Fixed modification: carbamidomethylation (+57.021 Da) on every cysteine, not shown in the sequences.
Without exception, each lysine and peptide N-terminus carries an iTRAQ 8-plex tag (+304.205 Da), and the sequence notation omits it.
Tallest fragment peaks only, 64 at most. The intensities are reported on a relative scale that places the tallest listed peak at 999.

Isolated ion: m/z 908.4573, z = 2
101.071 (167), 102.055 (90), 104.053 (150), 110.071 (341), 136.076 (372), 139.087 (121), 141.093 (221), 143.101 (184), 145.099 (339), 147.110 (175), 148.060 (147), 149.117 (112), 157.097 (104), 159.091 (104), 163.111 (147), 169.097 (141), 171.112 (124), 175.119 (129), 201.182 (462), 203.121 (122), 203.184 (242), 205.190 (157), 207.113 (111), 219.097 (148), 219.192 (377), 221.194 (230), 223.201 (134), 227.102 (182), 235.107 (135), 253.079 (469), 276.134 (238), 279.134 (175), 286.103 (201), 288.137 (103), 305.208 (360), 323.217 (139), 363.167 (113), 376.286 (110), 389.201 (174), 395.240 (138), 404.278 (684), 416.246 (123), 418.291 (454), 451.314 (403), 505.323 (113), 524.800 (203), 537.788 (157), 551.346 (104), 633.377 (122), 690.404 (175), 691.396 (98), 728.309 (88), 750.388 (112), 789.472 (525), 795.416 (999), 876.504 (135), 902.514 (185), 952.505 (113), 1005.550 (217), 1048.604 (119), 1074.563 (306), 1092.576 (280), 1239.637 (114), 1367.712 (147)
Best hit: LSQGVSESFQMVAE
Confidence: near certain, 99%
Chemical formula: C71[13C]7H126N19[15N]O27S | Calculated monoisotopic mass: 1814.9027 Da | Share of listed intensity explained: 27% | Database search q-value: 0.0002 | Source protein: Alpha-mannosidase (C7M84_021358, A0A3R7QZR3) | Location: 462-475 | Organism: Penaeus vannamei | Observed mass: 1814.900 Da | Specificity: one end was not made by the enzyme | Stretches of unproven order: M11-V12
Explained peaks: b(5) (789.472), b(1) (418.291), cleaved tag (305.208), b(8)-H2O (1074.563), b(8) (1092.576), b(7) (1005.550), b(4) (690.404), immonium Q (101.071), immonium M (104.053), y(2) (219.097), b(10) (1367.712), y(1) (148.060), b(6) (876.504), b(3) (633.377), b(9) (1239.637), b(2) (505.323), immonium E (102.055)

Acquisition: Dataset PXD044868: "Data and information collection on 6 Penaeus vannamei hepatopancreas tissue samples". The sample derives from Penaeus vannamei. Sample conditions: material: hepatopancreas; treatment: white spot syndrome virus infection; time: 12 h post infection. Proteins were cut into peptides with trypsin. Mass spectrometer used: Q Exactive HF.